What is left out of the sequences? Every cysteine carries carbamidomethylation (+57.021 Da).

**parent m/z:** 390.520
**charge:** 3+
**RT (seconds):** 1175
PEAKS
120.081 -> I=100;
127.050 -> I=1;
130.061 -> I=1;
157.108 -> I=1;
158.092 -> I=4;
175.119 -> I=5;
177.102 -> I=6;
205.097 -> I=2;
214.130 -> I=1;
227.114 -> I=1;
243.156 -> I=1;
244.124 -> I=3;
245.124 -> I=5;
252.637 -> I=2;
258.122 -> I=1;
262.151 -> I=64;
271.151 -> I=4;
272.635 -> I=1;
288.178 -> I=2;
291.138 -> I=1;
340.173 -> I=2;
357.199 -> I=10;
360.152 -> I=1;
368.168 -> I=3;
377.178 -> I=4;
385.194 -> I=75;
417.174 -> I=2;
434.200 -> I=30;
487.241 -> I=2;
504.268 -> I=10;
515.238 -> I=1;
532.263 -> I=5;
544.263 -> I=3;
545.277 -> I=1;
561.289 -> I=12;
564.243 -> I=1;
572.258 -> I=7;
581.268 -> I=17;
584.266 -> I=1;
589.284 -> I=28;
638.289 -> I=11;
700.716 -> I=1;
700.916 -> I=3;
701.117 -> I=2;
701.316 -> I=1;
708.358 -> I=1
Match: RGGNFGFGDSR, probability 0.99
Mods: none
Matched intensity: 93%
Bonds covered: 9 of 10
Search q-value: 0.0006
Protein: Heterogeneous nuclear ribonucleoproteins A2/B1 (HNRNPA2B1, P22626)
Residues: 203-213
Organism: Homo sapiens
Neutral mass: 1168.538 Da
Fragment assignments: 120.081: Imm-F, 157.108: y1-H2O, 158.092: y1-NH3, 175.119: y1, 177.102: int FG-CO, 205.097: int FG, 214.130: b2, 243.156: a3, 245.124: y2-NH3, 258.122: b5-NH3^2, 262.151: y2, 271.151: b3, 291.138: y5^2, 357.199: a4, 360.152: y3-NH3, 368.168: b4-NH3, 377.178: y3, 385.194: b4, 417.174: y4-NH3, 434.200: y4, 504.268: a5, 515.238: b5-NH3, 532.263: b5, 561.289: a6, 564.243: y5-NH3, 572.258: b6-NH3, 581.268: y5, 589.284: b6, 638.289: y6

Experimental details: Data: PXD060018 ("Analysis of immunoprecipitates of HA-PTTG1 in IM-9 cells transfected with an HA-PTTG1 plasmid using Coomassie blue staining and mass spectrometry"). Organism(s): Homo sapiens. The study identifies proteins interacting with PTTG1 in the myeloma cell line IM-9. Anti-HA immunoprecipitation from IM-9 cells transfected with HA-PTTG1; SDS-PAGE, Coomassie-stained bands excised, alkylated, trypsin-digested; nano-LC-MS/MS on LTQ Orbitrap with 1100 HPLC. Sample conditions: strain: IM-9; material: cells; genotype: overexpression of HA-PTTG1; treatment: anti-HA immunoprecipitation (bait HA-PTTG1); extract: anti-HA agarose immunoprecipitate, SDS-PAGE gel bands. The peptides come from proteins digested with trypsin. Data were collected with HCD fragmentation on LTQ Orbitrap.